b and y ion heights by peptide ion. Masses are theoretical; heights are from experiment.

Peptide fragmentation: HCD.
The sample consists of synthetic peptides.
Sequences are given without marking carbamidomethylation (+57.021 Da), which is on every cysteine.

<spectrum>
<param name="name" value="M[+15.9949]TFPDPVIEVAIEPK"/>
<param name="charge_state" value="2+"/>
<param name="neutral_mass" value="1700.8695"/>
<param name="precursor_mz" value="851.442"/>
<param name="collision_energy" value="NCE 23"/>
<x>244.166 249.090 373.208 396.159 486.292 547.826 557.329 608.238 653.866 656.398 727.401 785.440 804.360 898.524 917.444 1094.646 1145.555 1209.672 1306.725 1329.676 1453.794 1458.719</x>
<intensity>13 89 9 85 2 3 6 13 13 2 38 6 2 5 2 20 2 4 100 2 8 2</intensity>
<label>"y2" "b2" "y3" "b3" "y4" "y10^2" "y5" "b5" "y12^2" "y6" "y13^2" "y7" "b7" "y8" "b8" "y10" "b10" "y11" "y12" "b12" "y13" "b13"</label>
</spectrum>

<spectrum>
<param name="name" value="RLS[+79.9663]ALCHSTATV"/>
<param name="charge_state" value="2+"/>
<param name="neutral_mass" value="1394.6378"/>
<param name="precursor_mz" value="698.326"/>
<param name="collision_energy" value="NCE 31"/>
<x>110.071 219.134 270.192 290.171 459.704 503.220 553.744 589.263 615.310 621.312 639.787 775.340 781.343 918.402 959.461</x>
<intensity>46 63 45 11 69 100 63 84 33 36 47 19 62 46 19</intensity>
<label>"immonium H" "y2" "b2" "y3" "b7^2" "b8^2" "b9^2" "b10^2" "y6" "b5" "b11^2" "y7" "b6" "b7" "y9"</label>
</spectrum>

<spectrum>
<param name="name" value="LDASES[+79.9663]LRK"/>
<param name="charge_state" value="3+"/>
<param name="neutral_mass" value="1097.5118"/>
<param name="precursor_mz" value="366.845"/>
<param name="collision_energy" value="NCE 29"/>
<x>147.113 229.118 303.214 400.189 416.298 799.371</x>
<intensity>76 100 51 17 74 27</intensity>
<label>"y1" "b2" "y2" "y6^2" "y3" "y6"</label>
</spectrum>

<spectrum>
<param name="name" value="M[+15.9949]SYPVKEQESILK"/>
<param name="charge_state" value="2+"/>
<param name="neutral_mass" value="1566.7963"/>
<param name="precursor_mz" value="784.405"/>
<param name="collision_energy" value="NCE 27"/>
<x>147.113 235.075 260.197 373.281 398.138 460.313 487.779 490.231 495.191 554.753 585.840 589.356 594.259 598.269 654.811 667.372 710.888 717.414 722.354 846.457 851.397 974.552 979.455 1073.620 1108.498 1170.673 1195.530 1308.614 1333.736 1420.768 1421.698</x>
<intensity>27 54 47 7 70 17 2 1 2 5 53 5 10 20 5 48 6 9 2 18 5 20 2 6 8 100 9 15 7 2 11</intensity>
<label>"y1" "b2" "y2" "y3" "b3" "y4" "y8^2" "b8^2" "b4" "b9^2" "y10^2" "y5" "b5" "b10^2" "b11^2" "y11^2" "y12^2" "y6" "b6" "y7" "b7" "y8" "b8" "y9" "b9" "y10" "b10" "b11" "y11" "y12" "b12"</label>
</spectrum>

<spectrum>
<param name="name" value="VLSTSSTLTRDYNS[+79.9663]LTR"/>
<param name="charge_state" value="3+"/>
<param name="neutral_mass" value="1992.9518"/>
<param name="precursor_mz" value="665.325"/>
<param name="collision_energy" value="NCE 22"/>
<x>213.160 300.192 659.811 710.335 753.851 797.367 847.891 891.407 947.949</x>
<intensity>17 2 1 2 5 8 10 100 7</intensity>
<label>"b2" "b3" "y10^2" "y11^2" "y12^2" "y13^2" "y14^2" "y15^2" "y16^2"</label>
</spectrum>

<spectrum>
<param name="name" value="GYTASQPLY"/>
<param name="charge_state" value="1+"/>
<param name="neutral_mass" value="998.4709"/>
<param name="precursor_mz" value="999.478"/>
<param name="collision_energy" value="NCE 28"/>
<x>182.081 221.092 295.165 322.140 392.218 393.177 480.209 520.277 608.267 705.320 779.393 818.404</x>
<intensity>2 6 16 25 100 16 16 8 16 3 1 4</intensity>
<label>"y1" "b2" "y2" "b3" "y3" "b4" "b5" "y4" "b6" "b7" "y7" "b8"</label>
</spectrum>

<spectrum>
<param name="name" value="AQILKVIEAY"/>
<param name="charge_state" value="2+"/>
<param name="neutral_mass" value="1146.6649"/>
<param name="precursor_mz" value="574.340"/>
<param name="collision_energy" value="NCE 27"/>
<x>182.081 200.103 253.118 313.187 382.161 426.271 448.284 483.803 495.245 554.366 594.313 653.434 722.408 766.519 835.492 895.561 948.576 966.598</x>
<intensity>92 100 57 29 7 13 8 4 3 4 2 23 19 23 52 52 92 36</intensity>
<label>"y1" "b2" "y2" "b3" "y3" "b4" "b8^2" "b9^2" "y4" "b5" "y5" "b6" "y6" "b7" "y7" "b8" "y8" "b9"</label>
</spectrum>

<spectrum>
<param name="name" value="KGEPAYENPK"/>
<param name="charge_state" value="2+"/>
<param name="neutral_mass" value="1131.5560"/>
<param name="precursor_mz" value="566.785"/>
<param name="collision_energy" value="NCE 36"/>
<x>147.113 186.124 244.166 315.166 358.208 409.706 483.256 487.251 646.320 650.314 721.352 775.362 818.404 889.405 947.447 986.458 1004.468</x>
<intensity>14 14 80 42 32 11 7 16 10 20 18 12 100 22 7 2 41</intensity>
<label>"y1" "b2" "y2" "b3" "y3" "y7^2" "b5" "y4" "b6" "y5" "y6" "b7" "y7" "b8" "y8" "b9" "y9"</label>
</spectrum>

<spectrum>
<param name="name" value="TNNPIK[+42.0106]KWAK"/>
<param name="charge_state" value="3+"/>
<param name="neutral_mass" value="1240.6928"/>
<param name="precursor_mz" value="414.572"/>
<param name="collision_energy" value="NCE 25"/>
<x>147.113 216.098 218.150 404.229 408.261 456.787 513.808 532.324 570.830 702.430 815.514 912.567</x>
<intensity>18 39 8 12 4 100 88 10 52 17 4 13</intensity>
<label>"y1" "b2" "y2" "y3" "y6^2" "y7^2" "y8^2" "y4" "y9^2" "y5" "y6" "y7"</label>
</spectrum>

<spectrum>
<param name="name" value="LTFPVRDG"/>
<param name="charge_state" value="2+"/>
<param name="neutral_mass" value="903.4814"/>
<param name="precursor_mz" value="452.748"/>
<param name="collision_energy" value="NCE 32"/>
<x>215.139 272.148 345.682 347.167 446.236 543.289 690.357 791.405</x>
<intensity>12 29 7 4 10 100 54 22</intensity>
<label>"b2" "y5^2" "y6^2" "y3" "y4" "y5" "y6" "y7"</label>
</spectrum>

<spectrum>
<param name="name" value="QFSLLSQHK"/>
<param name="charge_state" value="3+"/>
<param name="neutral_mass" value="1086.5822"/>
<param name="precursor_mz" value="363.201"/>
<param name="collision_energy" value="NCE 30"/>
<x>147.113 250.135 276.134 284.172 306.677 363.166 406.735 412.230 499.262 612.346 725.430 812.462</x>
<intensity>9 11 6 59 18 7 11 11 100 62 7 6</intensity>
<label>"y1" "y4^2" "b2" "y2" "y5^2" "b3" "y7^2" "y3" "y4" "y5" "y6" "y7"</label>
</spectrum>

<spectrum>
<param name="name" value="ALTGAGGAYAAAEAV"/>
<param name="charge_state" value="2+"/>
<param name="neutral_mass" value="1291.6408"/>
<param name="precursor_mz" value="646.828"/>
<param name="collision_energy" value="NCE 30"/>
<x>185.128 189.123 286.176 414.235 599.315 762.378 833.415 904.452 1104.532</x>
<intensity>92 100 35 34 38 59 87 83 54</intensity>
<label>"b2" "y2" "b3" "b5" "b8" "b9" "b10" "b11" "b13"</label>
</spectrum>

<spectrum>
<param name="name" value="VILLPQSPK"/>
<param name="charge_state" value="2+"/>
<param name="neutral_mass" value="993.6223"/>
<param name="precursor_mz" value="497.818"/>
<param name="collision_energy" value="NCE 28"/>
<x>213.160 244.166 278.658 326.244 331.198 335.200 439.328 459.256 556.309 669.393 782.477 895.561</x>
<intensity>43 3 4 25 7 1 2 1 76 29 100 5</intensity>
<label>"b2" "y2" "y5^2" "b3" "y3" "y6^2" "b4" "y4" "y5" "y6" "y7" "y8"</label>
</spectrum>